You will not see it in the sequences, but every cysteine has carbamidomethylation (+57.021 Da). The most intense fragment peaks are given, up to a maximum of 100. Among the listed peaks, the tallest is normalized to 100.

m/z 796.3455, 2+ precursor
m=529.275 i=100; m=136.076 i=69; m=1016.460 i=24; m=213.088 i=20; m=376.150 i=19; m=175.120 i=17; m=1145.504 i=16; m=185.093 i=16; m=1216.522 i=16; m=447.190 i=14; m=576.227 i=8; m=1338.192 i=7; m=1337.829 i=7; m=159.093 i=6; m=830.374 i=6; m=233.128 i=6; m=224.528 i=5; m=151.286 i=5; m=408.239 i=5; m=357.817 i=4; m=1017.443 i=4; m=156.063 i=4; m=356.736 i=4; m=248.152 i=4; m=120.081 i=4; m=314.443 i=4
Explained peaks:
- 175.120: y1+
- 529.275: y4+
- 830.374: y6+
- 1016.460: y7+
- 1145.504: y8+
- 1216.522: y9+
- 213.088: b2+
- 376.150: b3+
- 447.190: b4+
- 576.227: b5+
- 185.093: a2+
- 136.076: imm(Y)
- 159.093: imm(W)
Peptide call: DPYAEWWDPQER
Match probability: 0.99
Elemental formula: C73H94N18O23 | Theoretical neutral mass: 1590.6739 Da | Precursor mass error: +1.6 ppm | Intensity explained: 84% | Cleavages seen: 7 of 11 | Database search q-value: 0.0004 | Protein: NADH:ubiquinone oxidoreductase 20.1kD subunit (SMACR_09283, A0A8S8ZCA4) | Protein positions: 79-90 | Observed mass: 1590.676 Da

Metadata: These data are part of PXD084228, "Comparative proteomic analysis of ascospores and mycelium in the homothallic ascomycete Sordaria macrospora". The sample under study is from Sordaria macrospora. The study compares the proteomes of wild-type Sordaria macrospora sexual spores (ascospores) and vegetative mycelium to understand spore stress resistance. Three biological replicates per stage were analysed by label-free quantitative LC-MS after gel fractionation of each sample. Experimental condition: genotype: wild type; medium: SWG medium. Proteins were cut into peptides with trypsin. The peptide ions were fragmented by HCD; the mass spectrometer was Q Exactive HF.